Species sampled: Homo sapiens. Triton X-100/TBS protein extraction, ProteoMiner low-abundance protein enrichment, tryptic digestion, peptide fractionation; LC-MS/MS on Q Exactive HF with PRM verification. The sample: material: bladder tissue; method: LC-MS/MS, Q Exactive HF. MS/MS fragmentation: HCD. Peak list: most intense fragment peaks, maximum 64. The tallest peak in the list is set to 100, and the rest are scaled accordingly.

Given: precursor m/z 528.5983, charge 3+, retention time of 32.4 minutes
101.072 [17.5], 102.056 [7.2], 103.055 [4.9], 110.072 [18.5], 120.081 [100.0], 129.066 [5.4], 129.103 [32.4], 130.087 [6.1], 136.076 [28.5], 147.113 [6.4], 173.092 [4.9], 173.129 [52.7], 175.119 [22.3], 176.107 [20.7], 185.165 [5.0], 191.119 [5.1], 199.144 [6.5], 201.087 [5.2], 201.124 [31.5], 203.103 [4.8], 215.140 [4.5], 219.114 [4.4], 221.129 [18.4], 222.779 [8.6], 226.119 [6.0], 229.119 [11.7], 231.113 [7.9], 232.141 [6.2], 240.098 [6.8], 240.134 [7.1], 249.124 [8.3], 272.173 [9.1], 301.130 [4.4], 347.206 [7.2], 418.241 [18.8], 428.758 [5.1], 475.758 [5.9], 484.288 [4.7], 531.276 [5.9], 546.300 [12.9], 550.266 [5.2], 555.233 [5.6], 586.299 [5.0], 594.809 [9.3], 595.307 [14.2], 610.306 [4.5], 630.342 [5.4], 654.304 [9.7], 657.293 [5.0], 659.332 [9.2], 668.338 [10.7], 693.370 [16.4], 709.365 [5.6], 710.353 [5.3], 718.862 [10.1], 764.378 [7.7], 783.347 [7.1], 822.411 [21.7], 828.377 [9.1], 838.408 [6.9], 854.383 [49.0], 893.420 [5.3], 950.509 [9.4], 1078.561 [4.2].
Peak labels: 175.119 (y1 +R); 347.206 (y3 +TA); 418.241 (y4 +A); 546.300 (y5 +Q); 693.370 (y6 +F); 822.411 (y7 +E); 950.509 (y8 +K); 475.758 (y8(2+)); 1078.561 (y9 +Q); 668.338 (y11(2+) +EQ); 718.862 (y12(2+) +T); 249.124 (b2 +FT); 531.276 (y9-NH3(2+)); 594.809 (y10-H2O(2+)); 595.307 (y10-NH3(2+)); 659.332 (y11-H2O(2+)); 710.353 (y12-NH3(2+)); 231.113 (b2-H2O); 221.129 (a2); 173.092 (int(AT)); 101.072 (imm. Q); 102.056 (imm. E); 120.081 (imm. F)
Proposed sequence: FTEQQKEFQATAR
Confidence in the match: 0.99
Chemical formula: C69H106N20O23; Calculated monoisotopic mass: 1582.7740 Da; Cleavages seen: 10 of 12; From protein: Medium-chain specific acyl-CoA dehydrogenase, mitochondrial (ACADM, P11310); Species: Homo sapiens; Order not shown by the fragments: E3-Q4, T11-A12